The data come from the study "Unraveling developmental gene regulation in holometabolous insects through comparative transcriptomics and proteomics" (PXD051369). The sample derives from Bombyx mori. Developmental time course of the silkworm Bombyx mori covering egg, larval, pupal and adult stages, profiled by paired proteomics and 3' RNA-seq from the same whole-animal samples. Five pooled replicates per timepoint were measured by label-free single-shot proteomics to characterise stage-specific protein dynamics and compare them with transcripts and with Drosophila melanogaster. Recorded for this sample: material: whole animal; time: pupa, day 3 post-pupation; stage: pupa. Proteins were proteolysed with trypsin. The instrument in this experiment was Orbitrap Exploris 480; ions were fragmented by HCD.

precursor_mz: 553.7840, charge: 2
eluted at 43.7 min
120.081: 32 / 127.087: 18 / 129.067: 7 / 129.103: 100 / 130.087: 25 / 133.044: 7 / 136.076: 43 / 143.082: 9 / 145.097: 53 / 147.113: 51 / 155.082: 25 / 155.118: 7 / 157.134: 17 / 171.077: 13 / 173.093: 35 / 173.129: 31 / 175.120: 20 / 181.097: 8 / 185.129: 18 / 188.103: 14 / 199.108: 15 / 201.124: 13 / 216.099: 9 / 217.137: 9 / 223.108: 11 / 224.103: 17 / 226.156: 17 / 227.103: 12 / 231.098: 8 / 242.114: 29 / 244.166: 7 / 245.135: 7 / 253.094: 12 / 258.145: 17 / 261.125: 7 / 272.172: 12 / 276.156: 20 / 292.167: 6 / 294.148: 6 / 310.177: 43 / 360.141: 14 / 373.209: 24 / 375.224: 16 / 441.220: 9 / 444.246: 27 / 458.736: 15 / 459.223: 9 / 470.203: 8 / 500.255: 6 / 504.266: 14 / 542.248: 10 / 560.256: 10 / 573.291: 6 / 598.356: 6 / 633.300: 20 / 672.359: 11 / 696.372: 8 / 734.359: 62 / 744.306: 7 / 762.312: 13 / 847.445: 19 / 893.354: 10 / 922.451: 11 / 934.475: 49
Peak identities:
y1 +K 147.113
y2 +E 276.156
y3 +V 375.224
y4 +E 504.266
y6 +TE 734.359
y7 +L 847.445
y8 +S 934.475
b2 +AT 173.093
b4 +SL 373.209
y1-H2O 129.103
y1-NH3 130.087
y2-H2O 258.145
y8-H2O++ 458.736
b2-H2O 155.082
b3-H2O 242.114
a2 145.097
internal SL-CO 173.129
internal SL 201.124
internal TE 231.098
internal TEE 360.141
Possible sequences:
1) ATSLTEEVEK | near certain, 99%
Elemental formula: C46H79N11O20; Error: +2.9 ppm; Backbone bonds with an ion: 7 of 9